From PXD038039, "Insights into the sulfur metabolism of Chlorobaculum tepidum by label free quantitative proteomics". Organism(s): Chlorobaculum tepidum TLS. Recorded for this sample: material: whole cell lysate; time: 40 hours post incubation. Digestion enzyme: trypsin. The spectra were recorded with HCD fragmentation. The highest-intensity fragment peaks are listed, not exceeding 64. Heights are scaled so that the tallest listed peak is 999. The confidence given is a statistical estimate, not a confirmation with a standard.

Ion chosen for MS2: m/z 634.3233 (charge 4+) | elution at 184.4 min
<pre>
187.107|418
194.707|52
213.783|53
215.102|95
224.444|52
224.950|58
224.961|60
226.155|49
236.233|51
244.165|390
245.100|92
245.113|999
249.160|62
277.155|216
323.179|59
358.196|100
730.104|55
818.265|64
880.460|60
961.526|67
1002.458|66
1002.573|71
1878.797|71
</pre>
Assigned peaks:
m/z 187.107: a2
m/z 215.102: b2
m/z 226.155: y2-H2O
m/z 244.165: y2
m/z 961.526: y8
Top candidate: DVAGLDEAKAEVM[+15.9949]EVVDFLKDPK, 60%; else something unlisted, 40%